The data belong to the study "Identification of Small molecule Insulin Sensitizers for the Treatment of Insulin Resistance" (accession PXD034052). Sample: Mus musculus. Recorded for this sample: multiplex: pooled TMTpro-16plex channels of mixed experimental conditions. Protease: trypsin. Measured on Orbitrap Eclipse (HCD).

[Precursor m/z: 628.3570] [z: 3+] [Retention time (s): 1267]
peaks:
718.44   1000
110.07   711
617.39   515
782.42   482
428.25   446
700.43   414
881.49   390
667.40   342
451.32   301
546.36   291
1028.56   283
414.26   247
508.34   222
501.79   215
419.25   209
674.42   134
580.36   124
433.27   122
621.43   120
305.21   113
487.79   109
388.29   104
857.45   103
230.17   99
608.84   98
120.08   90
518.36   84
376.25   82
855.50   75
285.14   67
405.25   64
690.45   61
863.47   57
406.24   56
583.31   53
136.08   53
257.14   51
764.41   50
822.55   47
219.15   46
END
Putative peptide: (+304.21)-AGIATHFVDSEK(+304.21) (confident)
Monoisotopic mass: 1882.0446 Da | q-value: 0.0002 | Protein match: 3-hydroxyisobutyryl-CoA hydrolase, mitochondrial (Hibch, Q8QZS1) | Position in protein: 209-220 | Taxon: Mus musculus
Assigned peaks: b5 718.44 | immonium H 110.07 | b4 617.39 | y4 782.42 | b6++ 428.25 | b5-H2O 700.43 | y5 881.49 | y3 667.40 | y1 451.32 | b3 546.36 | y6 1028.56 | b7++ 501.79 | b6-H2O++ 419.25 | y2 580.36 | b2 433.27 | whole tag 305.21 | b9++ 608.84 | immonium F 120.08 | a3 518.36 | b1 376.25 | b6 855.50 | internal HF 285.14 | a5 690.45 | y5-H2O 863.47 | y7++ 583.31 | internal HF-CO 257.14 | y4-H2O 764.41